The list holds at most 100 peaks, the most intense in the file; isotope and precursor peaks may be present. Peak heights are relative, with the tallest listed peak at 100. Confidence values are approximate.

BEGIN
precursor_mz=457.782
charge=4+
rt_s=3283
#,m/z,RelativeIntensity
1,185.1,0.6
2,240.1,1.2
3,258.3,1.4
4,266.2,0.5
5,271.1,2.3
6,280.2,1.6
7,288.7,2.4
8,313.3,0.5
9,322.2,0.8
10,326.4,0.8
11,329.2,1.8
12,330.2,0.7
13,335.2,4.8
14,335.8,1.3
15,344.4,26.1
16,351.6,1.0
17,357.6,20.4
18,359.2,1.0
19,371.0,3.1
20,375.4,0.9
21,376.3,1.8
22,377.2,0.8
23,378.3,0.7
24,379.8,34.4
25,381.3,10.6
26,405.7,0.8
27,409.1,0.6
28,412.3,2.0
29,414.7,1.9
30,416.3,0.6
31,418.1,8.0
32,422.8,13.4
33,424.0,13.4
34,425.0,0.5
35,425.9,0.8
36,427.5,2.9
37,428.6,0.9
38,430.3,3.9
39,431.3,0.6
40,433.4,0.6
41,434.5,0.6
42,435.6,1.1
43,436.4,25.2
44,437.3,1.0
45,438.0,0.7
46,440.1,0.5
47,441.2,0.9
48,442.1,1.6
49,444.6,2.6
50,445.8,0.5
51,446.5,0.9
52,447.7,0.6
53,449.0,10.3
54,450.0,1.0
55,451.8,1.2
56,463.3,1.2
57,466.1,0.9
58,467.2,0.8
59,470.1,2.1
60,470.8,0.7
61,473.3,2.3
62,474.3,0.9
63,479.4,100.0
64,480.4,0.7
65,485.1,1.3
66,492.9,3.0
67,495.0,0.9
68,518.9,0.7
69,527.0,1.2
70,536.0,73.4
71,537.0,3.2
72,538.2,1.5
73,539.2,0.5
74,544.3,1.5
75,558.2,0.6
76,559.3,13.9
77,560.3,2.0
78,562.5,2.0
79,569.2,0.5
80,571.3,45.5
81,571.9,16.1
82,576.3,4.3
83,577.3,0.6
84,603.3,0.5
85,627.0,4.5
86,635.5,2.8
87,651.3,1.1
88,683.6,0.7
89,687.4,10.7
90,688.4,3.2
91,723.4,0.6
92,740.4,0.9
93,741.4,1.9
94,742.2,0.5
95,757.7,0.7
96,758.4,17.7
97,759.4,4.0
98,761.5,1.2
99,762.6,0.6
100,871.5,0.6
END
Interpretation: [TMT6plex]-VTEQALLRPQSK[TMT6plex] (0.99)
Formula: C75[13C]8H144N20[15N]2O23 | Monoisotopic mass: 1827.0984 Da | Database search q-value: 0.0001 | From protein: Pleckstrin homology domain-containing family A member 1 (PLEKHA1, Q9HB21) | Protein positions: 370-381 | Species: Homo sapiens | Neutral mass: 1827.099 Da | Order not fixed by the main ion series: V1-T2, R8-K12
Peak labels: b4++ 344.4 | y7+++ 357.6 | b5++ 379.8 | y8+++ 381.3 | y5++ 422.8 | y9+++ 424.0 | b2 430.3 | b2 iso1 431.3 | b6++ 436.4 | y6++ 479.4 | b7++ 492.9 | y7++ 536.0 | b3 559.3 | b3 iso1 560.3 | y8++ or b8++ 571.3 | y9++ 635.5 | b4 687.4 | b5 758.4 | b5 iso1 759.4

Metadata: Material from Homo sapiens was analysed. Enzyme used for proteolysis: trypsin. Recorded with CID fragmentation (instrument: Orbitrap Fusion Lumos). Low-resolution MS/MS; allow 0.5 m/z on fragment masses.